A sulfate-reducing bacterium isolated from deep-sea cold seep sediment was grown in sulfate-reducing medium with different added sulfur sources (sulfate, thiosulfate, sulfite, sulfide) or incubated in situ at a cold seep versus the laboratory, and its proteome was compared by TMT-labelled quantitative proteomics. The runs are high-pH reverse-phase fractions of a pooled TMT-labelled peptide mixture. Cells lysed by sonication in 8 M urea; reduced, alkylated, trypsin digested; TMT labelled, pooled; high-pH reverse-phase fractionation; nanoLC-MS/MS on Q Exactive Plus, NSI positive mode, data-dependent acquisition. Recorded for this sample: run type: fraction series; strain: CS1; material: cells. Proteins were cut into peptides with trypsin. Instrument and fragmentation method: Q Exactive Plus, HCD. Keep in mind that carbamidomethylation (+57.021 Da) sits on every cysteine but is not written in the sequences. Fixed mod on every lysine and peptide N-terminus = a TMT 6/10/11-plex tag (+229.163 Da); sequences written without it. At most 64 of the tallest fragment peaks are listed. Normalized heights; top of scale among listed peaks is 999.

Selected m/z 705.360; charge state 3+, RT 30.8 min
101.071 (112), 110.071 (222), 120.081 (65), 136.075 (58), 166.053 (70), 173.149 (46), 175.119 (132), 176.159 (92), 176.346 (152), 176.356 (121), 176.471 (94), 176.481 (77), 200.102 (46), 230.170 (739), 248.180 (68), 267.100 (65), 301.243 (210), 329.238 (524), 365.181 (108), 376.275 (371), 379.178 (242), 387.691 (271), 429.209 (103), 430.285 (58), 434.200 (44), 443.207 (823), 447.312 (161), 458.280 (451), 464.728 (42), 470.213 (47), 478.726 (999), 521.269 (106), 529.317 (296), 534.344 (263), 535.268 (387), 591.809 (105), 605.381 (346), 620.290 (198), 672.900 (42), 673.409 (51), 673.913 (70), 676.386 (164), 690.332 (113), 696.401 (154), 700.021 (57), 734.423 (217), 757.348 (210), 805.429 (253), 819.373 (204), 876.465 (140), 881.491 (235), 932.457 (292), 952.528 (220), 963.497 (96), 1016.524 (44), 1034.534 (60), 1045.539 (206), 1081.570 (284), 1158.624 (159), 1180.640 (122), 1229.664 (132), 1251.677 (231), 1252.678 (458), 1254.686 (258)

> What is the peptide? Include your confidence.
CTEHQALLLENQSWR (0.99)

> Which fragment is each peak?
mz,ion
175.119,y1
690.332,y5
819.373,y6
932.457,y7
1045.539,y8
1158.624,y9
1229.664,y10
620.290,b3
757.348,b4
379.178,b4++
443.207,b5++
478.726,b6++
535.268,b7++
591.809,b8++
434.200,b5-H2O++
470.213,b6-NH3++
101.071,imm. Q
110.071,imm. H
230.170,whole tag
Likely interfering peptide: VEAFEASAK/2 at m/z 705.41, with y1 376.275, y2 447.312, b2 458.280, b3 529.317, y3 534.344, y4 605.381, b4 676.386, y5 734.423, b5 805.429, b6 876.465, y6 881.491, y7 952.528, b7 963.497, b8 1034.534, y8 1081.570